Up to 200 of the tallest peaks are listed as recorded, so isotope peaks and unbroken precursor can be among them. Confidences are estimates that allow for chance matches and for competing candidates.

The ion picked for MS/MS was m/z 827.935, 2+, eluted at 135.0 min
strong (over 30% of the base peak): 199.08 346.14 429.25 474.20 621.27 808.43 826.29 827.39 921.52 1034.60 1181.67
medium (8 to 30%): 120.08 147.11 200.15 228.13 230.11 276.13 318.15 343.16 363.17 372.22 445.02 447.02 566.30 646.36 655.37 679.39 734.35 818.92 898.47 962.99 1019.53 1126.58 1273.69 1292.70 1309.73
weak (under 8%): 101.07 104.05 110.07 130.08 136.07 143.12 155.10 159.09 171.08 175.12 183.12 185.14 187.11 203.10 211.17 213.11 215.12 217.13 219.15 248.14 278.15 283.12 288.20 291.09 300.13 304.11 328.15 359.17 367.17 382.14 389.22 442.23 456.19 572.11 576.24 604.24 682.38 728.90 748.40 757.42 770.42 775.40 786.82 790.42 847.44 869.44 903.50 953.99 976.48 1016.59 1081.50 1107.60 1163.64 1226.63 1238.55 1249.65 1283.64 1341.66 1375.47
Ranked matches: {"[Delta:H(2)C(2)]-DGFQFLLEIHGPQK": "highly likely"}
Mods: an acetaldehyde adduct on the N-terminus | Theoretical neutral mass: 1653.8515 Da | Bond coverage: 12 of 13 | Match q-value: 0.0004 | Source protein: Ig-like domain-containing protein (HPBE_LOCUS5172, A0A3P8AV95)
Marked peaks:
101.07 → Q immonium
110.07 → H immonium
120.08 → F immonium
147.11 → y1
248.14 → internal FQ-CO
276.13 → internal FQ
318.15 → a3
346.14 → b3
372.22 → y3
389.22 → internal QFL
429.25 → y4
456.19 → b4-H2O
474.20 → b4
566.30 → y5
604.24 → b5-NH3
621.27 → b5
646.36 → y11-H2O²⁺
655.37 → y11²⁺
679.39 → y6
728.90 → y12²⁺
734.35 → b6
757.42 → y13²⁺
790.42 → y7-H2O
808.43 → y7
818.92 → precursor-H2O²⁺
847.44 → b7
903.50 → y8-H2O
921.52 → y8
976.48 → b8
1016.59 → y9-H2O
1034.60 → y9
1181.67 → y10
1283.64 → b11
1292.70 → y11-NH3
1309.73 → y11

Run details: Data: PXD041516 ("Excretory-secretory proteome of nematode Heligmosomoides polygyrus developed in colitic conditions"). Sampled organism(s): Heligmosomoides polygyrus bakeri. Conditions of this sample: material: excretory-secretory products; time: L4 stage (6 days post infection). Digestion was done with trypsin. The experiment used LTQ Orbitrap Elite as its mass spectrometer.